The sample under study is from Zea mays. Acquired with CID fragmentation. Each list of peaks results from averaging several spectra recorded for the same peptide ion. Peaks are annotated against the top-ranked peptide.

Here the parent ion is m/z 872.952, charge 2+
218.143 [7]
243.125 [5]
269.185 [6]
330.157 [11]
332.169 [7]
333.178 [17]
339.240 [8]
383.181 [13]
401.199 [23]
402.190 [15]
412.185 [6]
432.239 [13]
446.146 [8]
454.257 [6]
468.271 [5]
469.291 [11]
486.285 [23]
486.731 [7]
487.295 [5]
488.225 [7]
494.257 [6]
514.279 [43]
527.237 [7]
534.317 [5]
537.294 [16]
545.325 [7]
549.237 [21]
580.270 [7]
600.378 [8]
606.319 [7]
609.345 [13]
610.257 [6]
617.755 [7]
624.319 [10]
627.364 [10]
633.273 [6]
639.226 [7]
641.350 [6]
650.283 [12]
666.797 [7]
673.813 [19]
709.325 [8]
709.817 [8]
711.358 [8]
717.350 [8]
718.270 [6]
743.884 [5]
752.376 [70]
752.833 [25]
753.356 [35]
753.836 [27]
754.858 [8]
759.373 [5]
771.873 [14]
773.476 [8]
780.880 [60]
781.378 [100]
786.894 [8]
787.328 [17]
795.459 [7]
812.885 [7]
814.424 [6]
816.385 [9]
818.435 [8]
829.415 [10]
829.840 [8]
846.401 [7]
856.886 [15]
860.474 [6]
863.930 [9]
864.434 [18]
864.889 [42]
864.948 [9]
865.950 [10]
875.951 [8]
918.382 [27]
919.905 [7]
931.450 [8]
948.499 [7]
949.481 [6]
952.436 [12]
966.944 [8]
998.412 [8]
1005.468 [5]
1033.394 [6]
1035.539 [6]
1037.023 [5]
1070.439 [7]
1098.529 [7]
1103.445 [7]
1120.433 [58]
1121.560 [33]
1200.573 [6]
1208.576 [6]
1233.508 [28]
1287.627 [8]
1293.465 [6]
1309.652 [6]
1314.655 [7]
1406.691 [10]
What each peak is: 218.143 [y2], 333.178 [y3], 432.239 [y4], 545.325 [y5], 860.474 [y8], 1121.560 [y11], 1208.576 [y12], 1309.652 [y13], 1406.691 [y14], 752.376 [y15^2+], 780.880 [y16^2+], 816.385 [y17^2+], 537.294 [b6], 624.319 [b7], 711.358 [b8], 1200.573 [b13], 743.884 [y15-NH3^2+], 771.873 [y16-H2O^2+], 606.319 [b7-H2O], 863.930 [parent-H2O^2+], 864.434 [parent-NH3^2+], 781.378 [y16^2+ M+1], 864.948 [parent-NH3^2+ M+1]
Peptide: LAGPPTSSSSDSIIVDAK
Match probability: 99%
Modifications: none; Backbone bonds with an ion: 13 of 17; Residues whose order the peaks leave open: D11-I13, A17-K18